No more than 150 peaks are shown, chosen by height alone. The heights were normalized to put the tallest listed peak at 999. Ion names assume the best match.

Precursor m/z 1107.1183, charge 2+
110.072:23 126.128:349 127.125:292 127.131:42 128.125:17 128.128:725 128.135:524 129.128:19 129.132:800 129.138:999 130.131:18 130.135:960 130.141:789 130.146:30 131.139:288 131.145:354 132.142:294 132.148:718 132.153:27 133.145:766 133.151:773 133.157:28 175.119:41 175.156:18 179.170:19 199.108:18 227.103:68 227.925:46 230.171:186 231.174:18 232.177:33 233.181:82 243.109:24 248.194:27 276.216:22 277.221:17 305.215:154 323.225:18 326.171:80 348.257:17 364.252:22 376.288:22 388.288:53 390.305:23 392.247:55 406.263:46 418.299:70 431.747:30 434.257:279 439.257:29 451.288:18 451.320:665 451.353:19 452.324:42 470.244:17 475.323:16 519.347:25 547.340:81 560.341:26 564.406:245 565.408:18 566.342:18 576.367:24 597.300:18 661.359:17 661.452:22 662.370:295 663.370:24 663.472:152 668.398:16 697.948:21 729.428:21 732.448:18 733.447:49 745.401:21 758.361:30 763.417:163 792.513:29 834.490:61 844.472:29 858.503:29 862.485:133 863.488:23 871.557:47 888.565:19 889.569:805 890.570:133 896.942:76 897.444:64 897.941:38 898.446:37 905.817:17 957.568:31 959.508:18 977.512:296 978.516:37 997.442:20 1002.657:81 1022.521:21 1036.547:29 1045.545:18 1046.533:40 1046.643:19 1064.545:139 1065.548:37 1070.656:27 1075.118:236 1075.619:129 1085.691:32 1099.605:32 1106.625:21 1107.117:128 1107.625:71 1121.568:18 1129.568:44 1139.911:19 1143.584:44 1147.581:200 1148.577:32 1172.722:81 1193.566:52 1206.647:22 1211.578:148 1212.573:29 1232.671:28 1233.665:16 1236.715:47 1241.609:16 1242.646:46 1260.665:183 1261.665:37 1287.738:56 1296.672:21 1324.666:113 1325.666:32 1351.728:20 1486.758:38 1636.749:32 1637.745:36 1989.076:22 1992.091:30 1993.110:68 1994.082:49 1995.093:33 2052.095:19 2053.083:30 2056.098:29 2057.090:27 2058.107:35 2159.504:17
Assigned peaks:
451.320 y1
564.406 y2
663.472 y3
792.513 y4
889.569 y5
1002.657 y6
1236.715 y8
434.257 b1
547.340 b2
662.370 b3
763.417 b4
862.485 b5
977.512 b6
1064.545 b7
1211.578 b8
1324.666 b9
871.557 y5-18
1085.691 y7-64
566.342 y7-18^2
1172.722 y8-64
745.401 b4-18
844.472 b5-18
959.508 b6-18
1046.533 b7-18
1147.581 b8-64
1193.566 b8-18
1260.665 b9-64
1486.758 b11-64
406.263 a1
519.347 a2
834.490 a5
1036.547 a7
1296.672 a9
1075.118 p-64^2
1107.117 p^2
199.108 PE-28 internal
227.103 PE internal
326.171 PEV internal
439.257 IPEV internal
305.215 tag ion
126.128 reporter
127.125 reporter
127.131 reporter
128.125 reporter
128.128 reporter
128.135 reporter
129.128 reporter
129.132 reporter
129.138 reporter
130.131 reporter
130.135 reporter
130.141 reporter
130.146 reporter
131.139 reporter
131.145 reporter
132.142 reporter
132.148 reporter
132.153 reporter
133.145 reporter
133.151 reporter
133.157 reporter
452.324 y1 M+1
565.408 y2 M+1
663.370 b3 M+1
863.488 b5 M+1
890.570 y5 M+1
978.516 b6 M+1
1065.548 b7 M+1
1075.619 p-64^2 M+1
1107.625 p^2 M+1
1148.577 b8-64 M+1
1212.573 b8 M+1
1261.665 b9-64 M+1
1325.666 b9 M+1
Putative peptide: (+304.21)-ELDTVDSM(+15.99)IPEVIK(+304.21) - 0.99
Modified residues: a TMTpro tag on the N-terminus, oxidation on M8 and a TMTpro tag on K14; Molecular formula: C85[13C]14H167N17[15N]4O32S; Precursor error: +2.8 ppm; Intensity explained: 86%; Backbone bonds with an ion: 13 of 13; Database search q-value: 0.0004; Protein match: Multidrug resistance-associated protein 1 (ABCC1, P33527); Species: Homo sapiens; Order not fixed by the main ion series: none

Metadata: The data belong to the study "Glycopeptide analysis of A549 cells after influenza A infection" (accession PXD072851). Recorded for this sample: organism: Homo sapiens; influenza A virus; strain: A549; material: cells; fraction: F14. Digested with trypsin. Fragmentation was carried out by HCD.